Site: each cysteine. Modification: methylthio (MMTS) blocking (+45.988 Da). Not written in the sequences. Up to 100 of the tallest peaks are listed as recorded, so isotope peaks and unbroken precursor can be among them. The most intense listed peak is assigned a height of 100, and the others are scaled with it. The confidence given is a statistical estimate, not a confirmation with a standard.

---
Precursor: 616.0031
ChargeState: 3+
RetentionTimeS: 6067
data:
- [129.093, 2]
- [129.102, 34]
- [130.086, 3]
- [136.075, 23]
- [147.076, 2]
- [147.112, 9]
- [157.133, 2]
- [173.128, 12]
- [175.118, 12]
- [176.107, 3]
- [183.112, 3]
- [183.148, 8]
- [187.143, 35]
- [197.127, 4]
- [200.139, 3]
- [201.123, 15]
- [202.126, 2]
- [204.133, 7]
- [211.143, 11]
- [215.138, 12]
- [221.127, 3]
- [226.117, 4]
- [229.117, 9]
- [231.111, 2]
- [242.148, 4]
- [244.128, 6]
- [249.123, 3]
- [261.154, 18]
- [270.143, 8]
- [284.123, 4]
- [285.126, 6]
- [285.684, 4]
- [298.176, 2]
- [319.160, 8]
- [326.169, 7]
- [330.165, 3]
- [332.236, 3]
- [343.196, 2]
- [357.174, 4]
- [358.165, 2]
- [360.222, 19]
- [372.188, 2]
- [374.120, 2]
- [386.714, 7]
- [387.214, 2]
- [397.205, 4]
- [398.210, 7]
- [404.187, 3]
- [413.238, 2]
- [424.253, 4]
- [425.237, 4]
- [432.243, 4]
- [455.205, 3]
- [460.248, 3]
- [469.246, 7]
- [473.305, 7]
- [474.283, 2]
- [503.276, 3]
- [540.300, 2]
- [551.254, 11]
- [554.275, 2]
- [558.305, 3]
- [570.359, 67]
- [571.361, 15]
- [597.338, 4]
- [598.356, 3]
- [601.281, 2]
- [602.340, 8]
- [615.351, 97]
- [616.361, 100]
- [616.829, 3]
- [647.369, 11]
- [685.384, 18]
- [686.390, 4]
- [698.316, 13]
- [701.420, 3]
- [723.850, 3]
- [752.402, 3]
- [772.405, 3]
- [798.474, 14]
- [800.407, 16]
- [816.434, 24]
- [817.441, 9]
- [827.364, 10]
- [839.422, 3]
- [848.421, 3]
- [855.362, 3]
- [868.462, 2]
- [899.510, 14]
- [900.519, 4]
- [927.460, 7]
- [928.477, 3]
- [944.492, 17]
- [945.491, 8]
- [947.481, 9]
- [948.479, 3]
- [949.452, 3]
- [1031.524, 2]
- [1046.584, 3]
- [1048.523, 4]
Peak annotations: 147.112 y_1 +K; 261.154 y_2 +N; 360.222 y_3 +V; 473.305 y_4 +I; 570.359 y_5 +P; 285.684 y_5^2; 685.384 y_6 +D; 343.196 y_6^2; 798.474 y_7 +L; 899.510 y_8 +T; 1046.584 y_9 +F; 200.139 b_2 +AK; 800.407 b_7; 947.481 b_8 +F; 1048.523 b_9 +T; 129.102 y_1-H2O; 130.086 y_1-NH3; 244.128 y_2-NH3; 183.112 b_2-NH3; 326.169 internal LDP; 330.165 internal TLD; 374.120 internal DEE; 424.253 internal PIVN; 425.237 internal DPIV; 571.361 y_5+i; 686.390 y_6+i; 900.519 y_8+i; 948.479 b_8+i
First choice: AKKDEEVFTLDPIVNK (very strong, 99%)
Molecular formula: C83H136N20O27; Backbone bonds with an ion: 10 of 15; Species: Saccharomyces cerevisiae; Precursor neutral mass: 1844.987 Da

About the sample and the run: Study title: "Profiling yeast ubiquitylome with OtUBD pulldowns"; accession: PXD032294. The analysed material came from Saccharomyces cerevisiae. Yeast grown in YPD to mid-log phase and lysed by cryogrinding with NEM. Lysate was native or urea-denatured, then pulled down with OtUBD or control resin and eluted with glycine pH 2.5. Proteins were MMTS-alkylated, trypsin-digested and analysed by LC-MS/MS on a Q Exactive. The sample: material: whole cell lysate, affinity pulldown eluate; medium: YPD; time: mid-exponential phase. The protease here was trypsin. The peptides were measured on Q Exactive.